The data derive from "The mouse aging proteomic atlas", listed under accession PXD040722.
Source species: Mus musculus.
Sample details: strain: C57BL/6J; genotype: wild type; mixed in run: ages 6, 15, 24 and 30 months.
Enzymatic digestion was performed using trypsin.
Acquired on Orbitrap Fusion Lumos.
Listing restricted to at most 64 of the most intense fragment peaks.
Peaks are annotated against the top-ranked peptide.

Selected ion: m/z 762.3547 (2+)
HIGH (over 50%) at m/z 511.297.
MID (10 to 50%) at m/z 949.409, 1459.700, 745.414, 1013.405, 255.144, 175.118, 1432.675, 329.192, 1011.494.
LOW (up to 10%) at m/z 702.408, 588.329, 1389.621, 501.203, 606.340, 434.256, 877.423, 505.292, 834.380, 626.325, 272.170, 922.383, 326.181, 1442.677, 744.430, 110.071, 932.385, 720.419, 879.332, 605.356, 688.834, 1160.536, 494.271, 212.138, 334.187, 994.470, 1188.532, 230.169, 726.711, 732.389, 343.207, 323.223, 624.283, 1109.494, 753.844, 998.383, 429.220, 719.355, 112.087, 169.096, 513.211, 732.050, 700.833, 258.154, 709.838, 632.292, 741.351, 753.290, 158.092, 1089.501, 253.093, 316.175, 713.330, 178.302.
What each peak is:
511.297: y5
949.409: b8-64
1013.405: b8
255.144: y2-17
175.118: y1
1011.494: y9
501.203: int DNRD
834.380: b7-64
626.325: y6
272.170: y2
326.181: y3-17
110.071: imm H
688.834: y12^2
494.271: y5-17
334.187: b3-64
994.470: y9-17
1188.532: b11-64
343.207: y3
1109.494: y10-17
753.844: precursor-17^2
719.355: b6-64
112.087: imm R-17
169.096: int PA
513.211: b4
632.292: y11^2
741.351: y7
158.092: y1-17
253.093: int HD
Call: M(+15.99)LHDNRDDPAAPR
P(correct): 99%
Precursor error: +0.1 ppm; Intensity explained: 56%; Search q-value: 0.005; From protein: PDZ and LIM domain protein 3 (Pdlim3, O70209)